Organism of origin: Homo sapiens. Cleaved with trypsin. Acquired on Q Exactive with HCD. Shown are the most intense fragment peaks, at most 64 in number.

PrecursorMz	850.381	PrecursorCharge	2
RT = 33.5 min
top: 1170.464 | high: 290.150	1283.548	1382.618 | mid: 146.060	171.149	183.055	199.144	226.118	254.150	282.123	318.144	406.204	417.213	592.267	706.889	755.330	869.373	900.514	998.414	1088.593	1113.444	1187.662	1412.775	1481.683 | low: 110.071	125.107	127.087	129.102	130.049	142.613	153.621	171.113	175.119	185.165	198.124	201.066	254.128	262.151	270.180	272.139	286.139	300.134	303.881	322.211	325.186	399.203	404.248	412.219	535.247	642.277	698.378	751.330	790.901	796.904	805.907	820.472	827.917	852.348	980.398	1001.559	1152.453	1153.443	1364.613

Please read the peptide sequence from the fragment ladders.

The precursor is at m/z 850.381, its charge is 2+, and its neutral mass is 1698.747 Da.

y ions: C-terminus first, starting mass water plus a proton (19.018):
y1 175.119: +156.101 = R
y2 262.151: +87.032 = S
y4 406.204: +144.053 = a gap that fits G + S (order open)
y5 535.247: +129.043 = E
y6 592.267: +57.020 = G
y7 755.330: +163.063 = Y
y8 869.373: +114.043 = N
y9 998.414: +129.041 = E
y10 1113.444: +115.030 = D
y11 1170.464: +57.020 = G
y12 1283.548: +113.084 = L/I
y13 1382.618: +99.070 = V
y14 1481.683: +99.065 = V
The gap from the last y ion to the whole peptide (MH+) is 218.07, which corresponds to a gap that fits A + M(+15.99), or M + S (order open)

b series, N-terminal residue first, counted from a proton (1.007):
b2 318.144: +317.137 = a gap that fits M + W (order open)
b3 417.213: +99.069 = V

Combined: {218.07}VVLGDENYGE{144.053}SR. These steps give only the mass of each gap. Mass does not tell L from I, so L stands for either.

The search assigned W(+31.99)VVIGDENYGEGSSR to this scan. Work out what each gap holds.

218.07: W(+31.99), 218.069 by calculation
144.053: GS, 144.053 by calculation
The whole peptide comes to 1698.749 Da, against 1698.747 measured.

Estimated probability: 90%
Annotated peaks: y1 (175.119), y2 (262.151), y4 (406.204), y5 (535.247), y6 (592.267), y7 (755.330), y8 (869.373), y9 (998.414), y10 (1113.444), y11 (1170.464), y12 (1283.548), y12(2+) (642.277), y13 (1382.618), y14 (1481.683), b2 (318.144), b3 (417.213), y8-17 (852.348), y9-18 (980.398), y11-18 (1152.453), y11-17 (1153.443), y13-18 (1364.613), b2-18 (300.134), b3-18 (399.203), a2 (290.150), int(IG) (171.113), int(VV-28) (171.149), int(VV) (199.144), int(VIG) (270.180), int(IGD) (286.139)